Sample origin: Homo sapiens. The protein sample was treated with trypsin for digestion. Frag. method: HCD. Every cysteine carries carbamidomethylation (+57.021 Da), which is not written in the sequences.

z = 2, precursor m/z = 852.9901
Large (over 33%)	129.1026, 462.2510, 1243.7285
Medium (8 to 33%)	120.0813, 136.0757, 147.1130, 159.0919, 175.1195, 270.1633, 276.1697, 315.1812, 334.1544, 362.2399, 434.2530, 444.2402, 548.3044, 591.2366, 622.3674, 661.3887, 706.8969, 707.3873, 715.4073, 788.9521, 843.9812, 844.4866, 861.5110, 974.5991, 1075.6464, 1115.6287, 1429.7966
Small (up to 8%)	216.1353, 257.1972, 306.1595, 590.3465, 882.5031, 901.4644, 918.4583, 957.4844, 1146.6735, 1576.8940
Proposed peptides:
* KFWPATLSILGESKK	secure, 99%
Modifications: none | Calculated mass: 1703.9610 Da | Precursor mass error: +2.7 ppm | Matched intensity: 73% | Bond coverage: 10 of 14 | Protein: Alsin (ALS2, Q96Q42) | Protein positions: 1528-1542 | Precursor neutral mass: 1703.966 Da | Stretches of unproven order: K1-F2, S8-I9, G11-E12, S13-K14
Annotation:
  120.0813 imm. F
  129.1026 y1-H2O
  147.1130 y1
  159.0919 imm. W
  216.1353 internal-SK
  257.1972 y2-H2O
  276.1697 b2
  306.1595 internal-FW-CO
  334.1544 internal-FW
  362.2399 y3
  434.2530 a3
  444.2402 b3-H2O
  462.2510 b3
  548.3044 y5
  622.3674 y12^2+
  661.3887 y6
  706.8969 y13-NH3^2+
  715.4073 y13^2+
  843.9812 p-H2O^2+
  844.4866 p-H2O^2+ isotope
  861.5110 y8
  974.5991 y9
  1075.6464 y10
  1146.6735 y11
  1243.7285 y12
  1429.7966 y13